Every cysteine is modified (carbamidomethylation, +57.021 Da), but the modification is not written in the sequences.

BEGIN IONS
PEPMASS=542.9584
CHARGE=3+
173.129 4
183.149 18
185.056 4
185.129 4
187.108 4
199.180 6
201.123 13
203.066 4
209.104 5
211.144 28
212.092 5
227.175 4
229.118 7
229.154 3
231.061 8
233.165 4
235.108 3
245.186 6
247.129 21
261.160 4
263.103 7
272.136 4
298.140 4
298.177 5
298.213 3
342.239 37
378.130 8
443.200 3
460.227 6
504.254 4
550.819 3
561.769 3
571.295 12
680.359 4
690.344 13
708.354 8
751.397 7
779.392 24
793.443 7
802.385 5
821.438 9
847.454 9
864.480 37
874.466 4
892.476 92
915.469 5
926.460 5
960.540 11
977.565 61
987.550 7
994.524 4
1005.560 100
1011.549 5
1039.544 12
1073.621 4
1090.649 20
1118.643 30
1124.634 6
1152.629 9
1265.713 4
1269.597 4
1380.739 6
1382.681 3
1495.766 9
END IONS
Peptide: RDNGKHALIIFDDL - 0.99
PTMs: none
Molecular formula: C72H115N21O22
Calculated mass: 1625.8526 Da
Precursor mass error: +0.5 ppm
Intensity explained: 69%
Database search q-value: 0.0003
Protein: ATP synthase subunit alpha, mitochondrial (atp-1, Q9XXK1)
Location: 286-299
Organism: Caenorhabditis elegans
Precursor neutral mass: 1625.853 Da
Residues the ladder does not order: R1-D2, N3-G4
Interpreted peaks:
y2 +DL: 247.129
b2 +RD: 272.136
b4 +NG: 443.200
b5 +K: 571.295
b6 +H: 708.354
b7 +A: 779.392
b8 +L: 892.476
b9 +I: 1005.560
b10 +I: 1118.643
b11 +F: 1265.713
b12 +D: 1380.739
b13 +D: 1495.766
y2-H2O: 229.118
b6-H2O: 690.344
b8-H2O: 874.466
b9-H2O: 987.550
b10-H2O++: 550.819
a6: 680.359
a7: 751.397
a8: 864.480
a9: 977.565
a10: 1090.649
int AL: 185.129
int LI-CO: 199.180
int DD-CO: 203.066
int HA: 209.104
int LI: 227.175
int DD: 231.061
int IF-CO: 233.165
int FD-CO: 235.108
int IF: 261.160
int FD: 263.103
int ALI: 298.213
int FDD: 378.130

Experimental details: The sample under study is from Caenorhabditis elegans. The study asks whether the disordered C-terminal domain of the synaptonemal complex protein SYP-4 carries phosphorylation sites that regulate meiotic crossovers in C. elegans. HA-tagged SYP-4 was immunoprecipitated from meiotic nuclei of synchronised young adults (three biological replicates; two trypsin-digested, one chymotrypsin-digested) and analysed for phosphosites. There are no treatment or genotype comparisons. Sample conditions: strain: syp-4::ha(ie29); gfp::cosa-1(meIs8); genotype: HA-tagged SYP-4, GFP-tagged COSA-1; material: meiotic nuclei from germline; time: young adult (48 hours after L1); medium: peptone-enriched nematode growth medium with E. coli OP50; treatment: bait: anti-HA antibody (SYP-4::HA); extract: anti-HA immunoprecipitation, in-gel digestion. Digestion: chymotrypsin.